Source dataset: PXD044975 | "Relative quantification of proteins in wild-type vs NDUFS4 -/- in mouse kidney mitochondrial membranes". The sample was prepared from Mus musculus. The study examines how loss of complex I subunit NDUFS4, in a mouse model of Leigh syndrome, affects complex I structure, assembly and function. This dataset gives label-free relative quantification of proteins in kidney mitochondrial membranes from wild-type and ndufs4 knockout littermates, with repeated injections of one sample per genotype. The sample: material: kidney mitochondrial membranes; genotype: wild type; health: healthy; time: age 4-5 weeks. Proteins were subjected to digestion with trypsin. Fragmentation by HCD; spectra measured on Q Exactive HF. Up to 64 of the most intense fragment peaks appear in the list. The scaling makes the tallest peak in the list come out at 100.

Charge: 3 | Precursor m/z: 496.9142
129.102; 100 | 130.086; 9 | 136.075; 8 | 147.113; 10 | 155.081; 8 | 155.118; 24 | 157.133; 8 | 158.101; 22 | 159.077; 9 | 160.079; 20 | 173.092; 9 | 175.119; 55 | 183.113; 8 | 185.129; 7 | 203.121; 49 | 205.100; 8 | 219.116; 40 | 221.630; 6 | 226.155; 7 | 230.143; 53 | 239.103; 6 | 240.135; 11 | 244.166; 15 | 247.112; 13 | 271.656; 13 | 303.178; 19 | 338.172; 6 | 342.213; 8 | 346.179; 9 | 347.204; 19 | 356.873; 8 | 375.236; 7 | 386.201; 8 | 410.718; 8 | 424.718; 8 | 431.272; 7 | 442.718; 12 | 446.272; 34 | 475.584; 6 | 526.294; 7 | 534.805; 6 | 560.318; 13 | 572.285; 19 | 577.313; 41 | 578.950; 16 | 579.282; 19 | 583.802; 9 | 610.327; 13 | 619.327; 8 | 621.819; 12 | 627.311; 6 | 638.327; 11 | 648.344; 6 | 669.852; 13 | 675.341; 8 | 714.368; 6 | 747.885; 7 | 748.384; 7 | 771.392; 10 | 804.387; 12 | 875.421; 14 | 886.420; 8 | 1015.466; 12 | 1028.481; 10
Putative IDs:
1. M(+15.99)VVKEDGHMVTAR (prob. 0.99)
Modifications: oxidation on M1
Formula: C61H105N19O20S2
Calculated mass: 1487.7225 Da
Error: -1.1 ppm
Explained intensity: 31%
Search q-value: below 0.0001
Protein match: Mitochondrial amidoxime reducing component 2 (Mtarc2, Q922Q1)
Species: Mus musculus
Peptide ends: one end was not made by the enzyme
Order taken from the database: M1-V2, T11-A12
What each peak is:
  175.12 y1
  183.11 b2-CH4SO
  219.12 a2
  247.11 b2
  346.18 b3
  347.20 y3
  386.20 y7 2+
  446.27 y4
  475.58 precursor-CH4SO 3+
  572.29 y10 2+
  577.31 y5
  621.82 y11 2+
  714.37 y6
  771.39 y7
  886.42 y8
  1015.47 y9